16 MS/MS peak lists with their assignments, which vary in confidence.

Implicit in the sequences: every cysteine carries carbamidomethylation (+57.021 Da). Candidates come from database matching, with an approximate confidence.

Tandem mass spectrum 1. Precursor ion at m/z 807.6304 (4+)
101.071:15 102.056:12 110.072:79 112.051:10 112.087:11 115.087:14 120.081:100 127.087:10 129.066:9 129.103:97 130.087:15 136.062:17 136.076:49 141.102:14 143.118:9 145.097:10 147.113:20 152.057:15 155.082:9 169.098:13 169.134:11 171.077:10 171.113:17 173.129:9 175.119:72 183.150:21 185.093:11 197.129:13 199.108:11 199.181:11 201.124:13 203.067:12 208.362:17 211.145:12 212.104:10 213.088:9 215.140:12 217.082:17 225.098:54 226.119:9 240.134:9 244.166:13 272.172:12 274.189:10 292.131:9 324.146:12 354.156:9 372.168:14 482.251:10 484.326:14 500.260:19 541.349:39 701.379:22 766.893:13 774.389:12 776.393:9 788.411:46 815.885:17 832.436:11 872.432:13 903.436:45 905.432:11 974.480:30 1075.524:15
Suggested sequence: no peptide assigned

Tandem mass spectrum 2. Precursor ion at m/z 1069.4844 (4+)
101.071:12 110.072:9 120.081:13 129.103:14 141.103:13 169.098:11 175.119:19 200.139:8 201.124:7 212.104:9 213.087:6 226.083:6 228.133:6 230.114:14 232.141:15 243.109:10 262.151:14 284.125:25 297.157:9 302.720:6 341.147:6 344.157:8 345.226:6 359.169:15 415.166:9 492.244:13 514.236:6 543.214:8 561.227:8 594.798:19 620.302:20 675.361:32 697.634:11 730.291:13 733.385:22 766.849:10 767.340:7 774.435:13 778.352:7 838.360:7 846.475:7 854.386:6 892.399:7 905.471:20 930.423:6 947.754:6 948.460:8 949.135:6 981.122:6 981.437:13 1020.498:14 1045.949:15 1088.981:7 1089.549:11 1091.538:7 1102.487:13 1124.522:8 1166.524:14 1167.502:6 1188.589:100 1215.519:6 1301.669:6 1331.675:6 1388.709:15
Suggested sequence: not identified

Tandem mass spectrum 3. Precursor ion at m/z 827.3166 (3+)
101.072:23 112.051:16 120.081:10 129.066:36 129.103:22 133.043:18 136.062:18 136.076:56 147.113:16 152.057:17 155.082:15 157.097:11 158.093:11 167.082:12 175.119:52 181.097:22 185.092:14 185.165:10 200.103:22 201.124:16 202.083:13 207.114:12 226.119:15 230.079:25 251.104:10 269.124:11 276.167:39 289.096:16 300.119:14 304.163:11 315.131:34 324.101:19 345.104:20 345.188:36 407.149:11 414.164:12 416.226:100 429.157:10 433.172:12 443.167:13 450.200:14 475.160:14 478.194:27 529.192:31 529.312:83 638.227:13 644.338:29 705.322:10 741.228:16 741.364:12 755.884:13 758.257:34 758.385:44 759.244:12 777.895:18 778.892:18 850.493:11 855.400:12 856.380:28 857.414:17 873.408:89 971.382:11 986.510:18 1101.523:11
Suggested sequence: unknown

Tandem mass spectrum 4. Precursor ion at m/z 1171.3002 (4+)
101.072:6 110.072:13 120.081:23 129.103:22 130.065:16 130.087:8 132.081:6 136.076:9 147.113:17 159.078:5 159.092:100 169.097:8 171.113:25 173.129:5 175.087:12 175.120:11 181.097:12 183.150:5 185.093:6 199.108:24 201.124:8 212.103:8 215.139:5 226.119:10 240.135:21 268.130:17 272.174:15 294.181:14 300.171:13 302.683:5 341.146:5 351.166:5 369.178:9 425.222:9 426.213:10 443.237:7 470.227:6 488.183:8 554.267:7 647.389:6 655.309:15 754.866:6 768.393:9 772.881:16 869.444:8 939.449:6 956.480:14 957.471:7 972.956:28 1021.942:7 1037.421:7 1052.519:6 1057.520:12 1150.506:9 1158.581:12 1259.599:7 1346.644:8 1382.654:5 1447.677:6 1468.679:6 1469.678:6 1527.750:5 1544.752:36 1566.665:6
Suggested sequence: none found

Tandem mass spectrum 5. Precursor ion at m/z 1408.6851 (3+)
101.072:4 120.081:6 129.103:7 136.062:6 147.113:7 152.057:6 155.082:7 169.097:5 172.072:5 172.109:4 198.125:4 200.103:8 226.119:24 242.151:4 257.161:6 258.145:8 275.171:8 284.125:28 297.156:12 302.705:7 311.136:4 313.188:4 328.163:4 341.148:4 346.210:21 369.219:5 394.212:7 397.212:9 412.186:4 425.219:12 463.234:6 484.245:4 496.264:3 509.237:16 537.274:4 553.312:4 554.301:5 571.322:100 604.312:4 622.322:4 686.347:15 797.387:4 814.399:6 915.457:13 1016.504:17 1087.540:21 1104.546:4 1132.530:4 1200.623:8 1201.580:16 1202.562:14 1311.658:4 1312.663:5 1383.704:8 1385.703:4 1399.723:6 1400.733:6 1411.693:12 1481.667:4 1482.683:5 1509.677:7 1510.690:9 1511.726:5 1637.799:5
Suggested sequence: no peptide assigned

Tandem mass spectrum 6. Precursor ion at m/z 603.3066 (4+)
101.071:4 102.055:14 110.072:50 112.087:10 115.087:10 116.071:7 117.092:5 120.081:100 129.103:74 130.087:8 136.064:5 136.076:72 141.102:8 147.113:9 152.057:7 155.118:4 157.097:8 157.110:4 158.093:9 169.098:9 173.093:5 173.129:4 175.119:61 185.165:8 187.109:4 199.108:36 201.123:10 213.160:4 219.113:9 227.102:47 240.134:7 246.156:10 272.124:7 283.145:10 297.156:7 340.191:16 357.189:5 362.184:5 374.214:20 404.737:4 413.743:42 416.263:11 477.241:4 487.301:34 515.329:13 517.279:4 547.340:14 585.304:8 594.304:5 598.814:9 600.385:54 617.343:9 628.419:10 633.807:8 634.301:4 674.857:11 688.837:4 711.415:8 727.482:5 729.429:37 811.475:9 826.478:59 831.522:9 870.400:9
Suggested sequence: unassigned

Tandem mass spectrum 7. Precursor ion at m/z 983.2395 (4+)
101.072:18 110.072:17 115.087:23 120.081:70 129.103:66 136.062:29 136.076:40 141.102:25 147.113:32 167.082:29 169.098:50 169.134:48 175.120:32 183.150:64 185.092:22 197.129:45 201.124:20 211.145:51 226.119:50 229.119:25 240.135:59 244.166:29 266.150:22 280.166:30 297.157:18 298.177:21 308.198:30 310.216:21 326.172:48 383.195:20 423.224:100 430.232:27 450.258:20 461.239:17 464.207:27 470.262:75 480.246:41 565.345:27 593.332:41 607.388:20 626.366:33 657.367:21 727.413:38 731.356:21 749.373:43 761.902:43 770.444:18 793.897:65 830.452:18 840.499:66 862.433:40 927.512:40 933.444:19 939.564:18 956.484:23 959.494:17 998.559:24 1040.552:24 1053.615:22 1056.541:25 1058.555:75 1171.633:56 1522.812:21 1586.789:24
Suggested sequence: unassigned

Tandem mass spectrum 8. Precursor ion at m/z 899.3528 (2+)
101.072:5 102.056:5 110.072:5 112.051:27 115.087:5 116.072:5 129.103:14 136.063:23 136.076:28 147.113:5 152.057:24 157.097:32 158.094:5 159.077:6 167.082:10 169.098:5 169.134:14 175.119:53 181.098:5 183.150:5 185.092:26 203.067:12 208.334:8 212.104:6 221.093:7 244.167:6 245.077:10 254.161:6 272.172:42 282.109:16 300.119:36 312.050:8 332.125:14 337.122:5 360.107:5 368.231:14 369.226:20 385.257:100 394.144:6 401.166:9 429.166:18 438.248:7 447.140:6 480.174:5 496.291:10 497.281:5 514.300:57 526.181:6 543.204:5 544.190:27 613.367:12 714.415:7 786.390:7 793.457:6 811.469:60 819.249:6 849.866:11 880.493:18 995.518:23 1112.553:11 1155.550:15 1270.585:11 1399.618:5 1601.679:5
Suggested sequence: PSDEDCDS(+79.97)PTVEPLR with an M+1 precursor
Probability: 0.90
Ions assigned:
m/z 102.056: imm(E)
m/z 157.097: a2+
m/z 158.094: y1-NH3+
m/z 167.082: b2-H2O+
m/z 175.119: y1+
m/z 185.092: b2+
m/z 203.067: int(SD)
m/z 245.077: int(DE)
m/z 282.109: b3-H2O+
m/z 300.119: b3+
m/z 360.107: int(DED)
m/z 368.231: y3-NH3+
m/z 385.257: y3+
m/z 401.166: a4+
m/z 429.166: b4+
m/z 447.140: int(SDED)
m/z 496.291: y4-H2O+
m/z 514.300: y4+
m/z 526.181: b5-H2O+
m/z 544.190: b5+
m/z 613.367: y5+
m/z 714.415: y6+
m/z 793.457: y7-H2O+
m/z 811.469: y7+
m/z 819.249: b7+
m/z 849.866: precursor-H3PO4++
m/z 880.493: y8-H3PO4+
m/z 995.518: y9-H3PO4+
m/z 1155.550: y10-H3PO4+
m/z 1270.585: y11-H3PO4+
m/z 1399.618: y12-H3PO4+
m/z 1601.679: y14-H3PO4+

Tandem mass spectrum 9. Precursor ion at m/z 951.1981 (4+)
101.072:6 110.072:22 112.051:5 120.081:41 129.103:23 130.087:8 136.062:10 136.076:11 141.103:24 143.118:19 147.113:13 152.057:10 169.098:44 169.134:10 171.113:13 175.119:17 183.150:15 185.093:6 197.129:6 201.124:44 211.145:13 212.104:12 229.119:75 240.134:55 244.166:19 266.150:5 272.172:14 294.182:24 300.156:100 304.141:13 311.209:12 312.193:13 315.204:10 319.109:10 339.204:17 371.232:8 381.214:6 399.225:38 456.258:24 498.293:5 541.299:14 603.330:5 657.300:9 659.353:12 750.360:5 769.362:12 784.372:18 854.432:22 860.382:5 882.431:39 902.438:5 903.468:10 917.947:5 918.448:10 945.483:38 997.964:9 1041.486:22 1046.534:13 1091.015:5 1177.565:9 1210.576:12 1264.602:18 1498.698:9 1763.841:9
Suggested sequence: DLAVVDCSPLTLPAAVSCAPVS(+79.97)PHSMTPSSAFPSPR
Probability: 0.99
Ions assigned:
m/z 110.072: imm(H)
m/z 120.081: imm(F)
m/z 141.103: int(PA-CO)
m/z 143.118: int(AV-CO)
m/z 169.098: int(PA)
m/z 169.134: int(PV-CO)
m/z 171.113: int(AV)
m/z 175.119: y1+
m/z 183.150: int(PL-CO)
m/z 185.093: int(SP)
m/z 197.129: int(PV)
m/z 201.124: a2+
m/z 211.145: int(PL)
m/z 229.119: b2+
m/z 240.134: int(PAA)
m/z 272.172: y2+
m/z 294.182: int(PLT-H2O)
m/z 300.156: b3+
m/z 312.193: int(PLT)
m/z 319.109: int(SCA)
m/z 339.204: int(PAAV)
m/z 371.232: a4+
m/z 399.225: b4+
m/z 456.258: y4+
m/z 498.293: b5+
m/z 603.330: y5+
m/z 784.372: y15-H3PO4++
m/z 860.382: b8+
m/z 882.431: y17-H3PO4++
m/z 917.947: y18-H3PO4++
m/z 918.448: y18-H3PO4++ M+1
m/z 945.483: y9+
m/z 997.964: y19-H3PO4++
m/z 1041.486: y20-H3PO4++
m/z 1046.534: y10+
m/z 1091.015: y21-H3PO4++
m/z 1177.565: y11+
m/z 1210.576: y24-H3PO4++
m/z 1264.602: y12+
m/z 1498.698: y14+
m/z 1763.841: y17-H3PO4+

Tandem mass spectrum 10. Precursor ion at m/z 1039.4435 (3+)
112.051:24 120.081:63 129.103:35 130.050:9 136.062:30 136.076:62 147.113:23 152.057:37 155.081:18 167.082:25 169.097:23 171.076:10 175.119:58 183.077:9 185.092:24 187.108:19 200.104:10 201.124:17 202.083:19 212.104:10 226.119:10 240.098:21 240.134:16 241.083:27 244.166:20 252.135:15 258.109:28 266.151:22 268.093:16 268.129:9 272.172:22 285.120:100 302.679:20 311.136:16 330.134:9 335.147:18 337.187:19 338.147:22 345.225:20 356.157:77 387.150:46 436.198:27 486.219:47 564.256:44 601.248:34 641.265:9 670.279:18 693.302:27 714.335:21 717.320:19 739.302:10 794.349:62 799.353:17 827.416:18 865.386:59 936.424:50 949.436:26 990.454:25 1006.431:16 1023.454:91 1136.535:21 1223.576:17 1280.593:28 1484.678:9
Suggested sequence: unknown

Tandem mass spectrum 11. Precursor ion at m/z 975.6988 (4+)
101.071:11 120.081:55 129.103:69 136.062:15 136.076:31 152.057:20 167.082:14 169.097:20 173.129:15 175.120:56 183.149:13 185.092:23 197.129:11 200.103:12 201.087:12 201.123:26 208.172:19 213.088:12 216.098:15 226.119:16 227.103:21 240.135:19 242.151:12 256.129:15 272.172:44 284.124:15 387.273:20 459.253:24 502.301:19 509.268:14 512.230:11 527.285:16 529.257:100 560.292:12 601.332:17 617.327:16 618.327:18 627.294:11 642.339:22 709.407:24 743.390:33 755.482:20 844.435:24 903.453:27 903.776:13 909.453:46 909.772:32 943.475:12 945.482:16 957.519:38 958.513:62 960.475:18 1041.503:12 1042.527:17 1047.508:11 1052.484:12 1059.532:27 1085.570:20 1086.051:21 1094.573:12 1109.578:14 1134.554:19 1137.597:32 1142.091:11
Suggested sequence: none found

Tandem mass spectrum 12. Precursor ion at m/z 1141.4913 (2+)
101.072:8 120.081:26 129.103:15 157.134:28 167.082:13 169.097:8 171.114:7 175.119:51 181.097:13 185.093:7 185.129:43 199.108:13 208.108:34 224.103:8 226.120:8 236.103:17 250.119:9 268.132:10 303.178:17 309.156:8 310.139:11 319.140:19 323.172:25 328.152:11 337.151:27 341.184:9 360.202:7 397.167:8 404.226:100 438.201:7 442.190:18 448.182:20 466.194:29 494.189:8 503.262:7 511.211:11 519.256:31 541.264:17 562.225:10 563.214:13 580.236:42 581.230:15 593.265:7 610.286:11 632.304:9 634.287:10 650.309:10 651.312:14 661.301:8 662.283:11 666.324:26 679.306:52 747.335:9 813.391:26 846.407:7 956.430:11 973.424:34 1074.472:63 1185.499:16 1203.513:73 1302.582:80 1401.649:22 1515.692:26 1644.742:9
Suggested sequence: unassigned

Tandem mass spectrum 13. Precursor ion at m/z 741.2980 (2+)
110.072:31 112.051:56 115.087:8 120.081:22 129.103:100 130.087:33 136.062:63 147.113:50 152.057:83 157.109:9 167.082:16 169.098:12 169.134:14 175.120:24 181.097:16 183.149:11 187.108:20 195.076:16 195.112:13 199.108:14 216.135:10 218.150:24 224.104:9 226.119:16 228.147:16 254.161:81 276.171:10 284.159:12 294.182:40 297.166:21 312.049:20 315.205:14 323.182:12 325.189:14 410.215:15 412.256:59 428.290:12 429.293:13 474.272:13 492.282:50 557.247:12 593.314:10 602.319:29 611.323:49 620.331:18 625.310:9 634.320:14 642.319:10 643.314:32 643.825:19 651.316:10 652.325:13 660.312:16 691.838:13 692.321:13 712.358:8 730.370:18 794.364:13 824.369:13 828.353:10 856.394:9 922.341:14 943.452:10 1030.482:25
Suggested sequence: RPS(+79.97)SM(+15.99)PGT(+79.97)PTFK
Probability: 0.60
Also possible: RPSS(+79.97)M(+15.99)PGT(+79.97)PTFK (confidence 0.35)
Positional isomers that this scan does not fully resolve.
Ions assigned for the leading candidate:
m/z 120.081: imm(F)
m/z 129.103: y1-H2O+
m/z 130.087: y1-NH3+
m/z 147.113: y1+
m/z 254.161: b2+
m/z 276.171: y2-H2O+
m/z 294.182: y2+
m/z 323.182: b3-H3PO4+
m/z 410.215: b4-H3PO4+
m/z 474.272: y4-H2O+
m/z 492.282: y4+
m/z 557.247: b5-H3PO4+
m/z 692.321: precursor-H3PO4++

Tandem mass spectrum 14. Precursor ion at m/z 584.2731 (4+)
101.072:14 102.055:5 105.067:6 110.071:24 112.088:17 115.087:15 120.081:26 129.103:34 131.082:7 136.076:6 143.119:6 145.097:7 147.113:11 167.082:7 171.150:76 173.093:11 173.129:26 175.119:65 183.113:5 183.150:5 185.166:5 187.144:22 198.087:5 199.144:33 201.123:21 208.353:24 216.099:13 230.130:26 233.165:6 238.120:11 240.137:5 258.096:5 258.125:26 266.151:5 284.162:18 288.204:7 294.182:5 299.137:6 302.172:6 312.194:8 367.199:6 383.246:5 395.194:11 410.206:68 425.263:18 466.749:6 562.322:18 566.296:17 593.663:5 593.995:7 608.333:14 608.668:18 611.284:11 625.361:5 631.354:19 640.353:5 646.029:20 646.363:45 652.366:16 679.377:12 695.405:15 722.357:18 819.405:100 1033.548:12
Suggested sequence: none found

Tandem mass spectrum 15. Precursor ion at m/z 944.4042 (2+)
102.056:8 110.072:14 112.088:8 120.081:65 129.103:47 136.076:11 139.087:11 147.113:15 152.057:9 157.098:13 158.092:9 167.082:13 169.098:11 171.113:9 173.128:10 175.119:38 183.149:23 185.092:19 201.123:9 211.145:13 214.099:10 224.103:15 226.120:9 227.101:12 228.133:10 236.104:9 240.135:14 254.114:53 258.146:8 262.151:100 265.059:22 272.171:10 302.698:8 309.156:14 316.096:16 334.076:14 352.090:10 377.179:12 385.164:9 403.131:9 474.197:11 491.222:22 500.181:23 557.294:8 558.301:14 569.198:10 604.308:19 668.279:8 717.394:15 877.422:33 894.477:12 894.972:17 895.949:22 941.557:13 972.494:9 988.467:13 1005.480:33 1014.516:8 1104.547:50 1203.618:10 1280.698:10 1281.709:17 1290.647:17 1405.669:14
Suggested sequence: S(+79.97)PSMDSVVQCLLNDSR
Probability: 0.60
Also possible: SPS(+79.97)MDSVVQCLLNDSR (confidence 0.35)
Positional isomers that this scan does not fully resolve.
Ions assigned for the leading candidate:
m/z 112.088: imm(R-NH3)
m/z 157.098: int(PS-CO)
m/z 158.092: y1-NH3+
m/z 167.082: b2-H3PO4+
m/z 175.119: y1+
m/z 185.092: int(PS)
m/z 228.133: int(VQ)
m/z 254.114: b3-H3PO4+
m/z 262.151: y2+
m/z 265.059: b2+
m/z 352.090: b3+
m/z 377.179: y3+
m/z 474.197: y4-NH3+
m/z 491.222: y4+
m/z 500.181: b5-H3PO4+
m/z 604.308: y5+
m/z 717.394: y6+
m/z 877.422: y7+
m/z 1005.480: y8+
m/z 1104.547: y9+
m/z 1203.618: y10+
m/z 1290.647: y11+
m/z 1405.669: y12+

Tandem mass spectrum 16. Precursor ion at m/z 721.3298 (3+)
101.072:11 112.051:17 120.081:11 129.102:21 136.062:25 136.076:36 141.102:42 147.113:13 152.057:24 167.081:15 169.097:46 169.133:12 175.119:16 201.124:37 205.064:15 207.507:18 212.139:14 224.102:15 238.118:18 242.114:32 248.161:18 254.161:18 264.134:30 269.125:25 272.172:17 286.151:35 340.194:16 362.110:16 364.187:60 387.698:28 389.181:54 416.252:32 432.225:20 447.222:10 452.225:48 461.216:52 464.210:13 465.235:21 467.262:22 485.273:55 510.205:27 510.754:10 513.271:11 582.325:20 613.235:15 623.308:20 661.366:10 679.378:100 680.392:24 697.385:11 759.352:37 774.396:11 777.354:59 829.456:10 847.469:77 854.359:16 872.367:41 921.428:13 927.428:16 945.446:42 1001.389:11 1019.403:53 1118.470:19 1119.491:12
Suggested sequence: ERPS(+79.97)PPAGM(+15.99)VVPAPPS(+79.97)PATK
Probability: 0.99
Ions assigned:
m/z 129.102: y1-H2O+
m/z 141.102: int(PA-CO)
m/z 147.113: y1+
m/z 169.097: int(PA)
m/z 205.064: int(GM(+15.99))
m/z 248.161: y2+
m/z 254.161: int(RP)
m/z 269.125: b2-NH3+
m/z 286.151: b2+
m/z 340.194: y7-H3PO4++
m/z 362.110: int(PS(+79.97)P)
m/z 387.698: b8-H3PO4++
m/z 389.181: y7++
m/z 416.252: y4+
m/z 452.225: b4-H3PO4+
m/z 461.216: b9-H3PO4++
m/z 485.273: y5-H3PO4+
m/z 510.205: b9++
m/z 510.754: b10-H3PO4++
m/z 582.325: y6-H3PO4+
m/z 679.378: y7-H3PO4+
m/z 680.392: y7-H3PO4+ M+1
m/z 774.396: b8-H3PO4+
m/z 777.354: y7+
m/z 847.469: y9-H3PO4+
m/z 854.359: b8-H2O+
m/z 872.367: b8+
m/z 921.428: b9-H3PO4+
m/z 927.428: y9-H2O+
m/z 945.446: y9+
m/z 1001.389: b9-H2O+
m/z 1019.403: b9+
m/z 1118.470: b10+
m/z 1119.491: b10+ M+1

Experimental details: Species: Neurospora crassa. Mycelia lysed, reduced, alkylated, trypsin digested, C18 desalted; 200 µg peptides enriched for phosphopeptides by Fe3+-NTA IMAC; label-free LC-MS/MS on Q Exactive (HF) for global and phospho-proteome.